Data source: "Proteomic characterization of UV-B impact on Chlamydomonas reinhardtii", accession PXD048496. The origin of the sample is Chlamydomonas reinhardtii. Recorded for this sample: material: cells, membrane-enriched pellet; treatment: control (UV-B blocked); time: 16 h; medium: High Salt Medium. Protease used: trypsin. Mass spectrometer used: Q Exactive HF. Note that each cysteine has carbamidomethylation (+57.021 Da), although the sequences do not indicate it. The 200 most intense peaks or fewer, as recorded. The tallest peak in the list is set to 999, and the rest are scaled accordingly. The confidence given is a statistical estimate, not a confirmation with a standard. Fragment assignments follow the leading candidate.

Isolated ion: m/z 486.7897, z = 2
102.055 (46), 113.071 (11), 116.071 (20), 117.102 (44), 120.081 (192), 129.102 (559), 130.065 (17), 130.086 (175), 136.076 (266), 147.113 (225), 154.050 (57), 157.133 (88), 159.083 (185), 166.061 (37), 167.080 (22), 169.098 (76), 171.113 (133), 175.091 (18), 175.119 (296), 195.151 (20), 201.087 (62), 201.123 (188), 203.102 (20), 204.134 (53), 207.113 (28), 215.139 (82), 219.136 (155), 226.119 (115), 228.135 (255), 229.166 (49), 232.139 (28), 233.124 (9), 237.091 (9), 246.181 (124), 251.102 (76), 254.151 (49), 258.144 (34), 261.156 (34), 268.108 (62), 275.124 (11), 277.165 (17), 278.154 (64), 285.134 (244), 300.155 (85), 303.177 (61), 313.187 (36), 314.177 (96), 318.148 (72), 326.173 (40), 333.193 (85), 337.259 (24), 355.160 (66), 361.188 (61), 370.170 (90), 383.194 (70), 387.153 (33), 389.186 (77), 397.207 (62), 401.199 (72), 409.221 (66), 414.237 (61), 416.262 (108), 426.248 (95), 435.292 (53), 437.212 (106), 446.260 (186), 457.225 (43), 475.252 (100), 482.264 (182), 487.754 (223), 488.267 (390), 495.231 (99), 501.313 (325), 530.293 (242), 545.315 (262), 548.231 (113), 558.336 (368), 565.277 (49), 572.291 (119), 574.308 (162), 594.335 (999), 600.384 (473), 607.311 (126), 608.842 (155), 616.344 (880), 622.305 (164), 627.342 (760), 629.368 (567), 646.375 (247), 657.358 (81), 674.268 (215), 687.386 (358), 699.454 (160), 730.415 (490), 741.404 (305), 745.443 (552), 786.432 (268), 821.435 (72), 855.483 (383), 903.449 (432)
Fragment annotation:
147.11 y1 +K
246.18 y2 +V
446.26 y4 +AE
646.38 y6 +TV
745.44 y7 +V
228.14 b2 +VQ
129.10 y1-H2O
130.09 y1-NH3
102.06 E immonium
Best hit: VQVTVAEVK (good, 90%)
Modifications: none
Mass error: -0.3 ppm
Matched intensity: 15%
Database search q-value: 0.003
Protein match: Uncharacterized protein (CHLRE_03g180300v5, A8IDE3)
Species: Chlamydomonas reinhardtii
Order taken from the database: V1-Q2, T4-V5, A6-E7